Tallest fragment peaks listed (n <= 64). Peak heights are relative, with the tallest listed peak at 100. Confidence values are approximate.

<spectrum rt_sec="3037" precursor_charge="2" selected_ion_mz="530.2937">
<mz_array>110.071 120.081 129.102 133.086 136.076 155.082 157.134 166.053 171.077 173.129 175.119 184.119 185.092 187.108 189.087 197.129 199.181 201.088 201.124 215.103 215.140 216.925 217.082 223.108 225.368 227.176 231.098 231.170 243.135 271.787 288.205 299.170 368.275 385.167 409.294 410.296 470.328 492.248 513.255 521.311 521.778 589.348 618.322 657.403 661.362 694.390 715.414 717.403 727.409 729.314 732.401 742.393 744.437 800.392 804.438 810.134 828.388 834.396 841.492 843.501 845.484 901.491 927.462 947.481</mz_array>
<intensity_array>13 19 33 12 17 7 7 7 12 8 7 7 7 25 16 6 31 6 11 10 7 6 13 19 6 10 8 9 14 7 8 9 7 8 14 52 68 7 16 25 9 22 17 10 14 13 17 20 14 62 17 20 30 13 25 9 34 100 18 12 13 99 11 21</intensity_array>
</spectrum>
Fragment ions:
mz,ion
175.119,y1+
288.205,y2+
657.403,y5+
744.437,y6+
843.501,y7+
217.082,b2+
727.409,y6-NH3+
385.167,b4-H2O+
189.087,a2+
521.778,parent-NH3++
Match: ESVSQQILR
Conf.: 90%
Other candidates: none
Formula: C44H78N14O16
Monoisotopic mass: 1058.5720 Da
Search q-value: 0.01
Organism: Homo sapiens

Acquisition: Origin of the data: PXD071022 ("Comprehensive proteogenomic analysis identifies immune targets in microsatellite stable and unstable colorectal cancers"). Source organism: Homo sapiens. Conditions of this sample: material: primary tumor tissue (colon); clinical group: colorectal adenocarcinoma; extract: HLA class I peptides (W6/32 immunoprecipitation). Data were acquired on peptides that had not been treated with a protease. The instrument in this experiment was Orbitrap Ascend.